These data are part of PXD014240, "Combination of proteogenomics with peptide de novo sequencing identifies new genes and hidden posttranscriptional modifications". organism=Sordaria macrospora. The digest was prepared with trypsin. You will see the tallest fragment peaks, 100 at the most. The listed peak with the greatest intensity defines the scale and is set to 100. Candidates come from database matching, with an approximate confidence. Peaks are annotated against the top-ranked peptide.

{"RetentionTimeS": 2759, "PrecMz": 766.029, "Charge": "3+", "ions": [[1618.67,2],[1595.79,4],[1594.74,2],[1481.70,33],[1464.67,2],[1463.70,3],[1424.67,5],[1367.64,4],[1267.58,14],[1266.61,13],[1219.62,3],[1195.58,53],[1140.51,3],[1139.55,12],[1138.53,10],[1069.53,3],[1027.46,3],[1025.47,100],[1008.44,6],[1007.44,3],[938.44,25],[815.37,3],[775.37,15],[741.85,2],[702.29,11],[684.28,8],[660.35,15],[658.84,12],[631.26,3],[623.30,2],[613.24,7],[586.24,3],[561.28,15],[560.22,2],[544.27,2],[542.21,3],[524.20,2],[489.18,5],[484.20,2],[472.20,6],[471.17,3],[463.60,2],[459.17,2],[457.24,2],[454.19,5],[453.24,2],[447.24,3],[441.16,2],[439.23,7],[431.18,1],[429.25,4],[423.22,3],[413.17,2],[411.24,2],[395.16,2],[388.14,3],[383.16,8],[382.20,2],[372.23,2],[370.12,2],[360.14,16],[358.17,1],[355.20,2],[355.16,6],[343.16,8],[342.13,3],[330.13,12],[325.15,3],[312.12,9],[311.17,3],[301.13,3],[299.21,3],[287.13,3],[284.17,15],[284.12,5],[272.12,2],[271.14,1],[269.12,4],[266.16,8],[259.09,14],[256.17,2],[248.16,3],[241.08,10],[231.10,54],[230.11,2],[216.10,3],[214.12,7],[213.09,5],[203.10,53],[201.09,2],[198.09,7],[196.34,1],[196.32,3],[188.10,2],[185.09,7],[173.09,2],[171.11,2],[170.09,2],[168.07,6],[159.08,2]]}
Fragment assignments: y2 at 284.17, y3 at 447.24, y4 at 561.28, y5 at 660.35, y6 at 775.37, y7 at 938.44, y8 at 1025.47, y9 at 1138.53, y10 at 1195.58, y11 at 1266.61, y12 at 1367.64, y13 at 1424.67, y14 at 1481.70, b2 at 231.10, b3 at 360.14, b4 at 489.18, b5 at 560.22, b6 at 631.26, b7 at 702.29, b8 at 815.37, y2-H2O at 266.16, y8-H2O at 1007.44, y8-NH3 at 1008.44, y14-H2O at 1463.70, y14-NH3 at 1464.67, b2-H2O at 213.09, b3-H2O at 342.13, b4-H2O at 471.17, b5-H2O at 542.21, b6-H2O at 613.24, b7-H2O at 684.28, b13-H2O at 1140.51, a2 at 203.10, int. GT at 159.08, int. IG at 171.11, int. TA at 173.09, int. GGT-H2O at 198.09, int. EA at 201.09, int. VN at 214.12, int. GGT at 216.10, int. GTA at 230.11, int. EE-H2O at 241.08, int. AAI at 256.17, int. EE at 259.09, int. EAA at 272.12, int. GGTA at 287.13, int. YH at 301.13, int. EEA-H2O at 312.12, int. EEA at 330.13, int. EAAA at 343.16, int. EEE-H2O at 370.12, int. EEE at 388.14, int. EEEA at 459.17
First choice: TEEEAAAIGGTAGISYDVNYHK, 99%
Modified residues: none; Chemical formula: C99H150N26O37; Explained intensity: 78%; Backbone bonds with an ion: 19 of 21; Protein match: Peptide hydrolase (SMACR_01180, A0A8S8ZSW9); Species: Sordaria macrospora; Residues the ladder does not order: T1-E2, H21-K22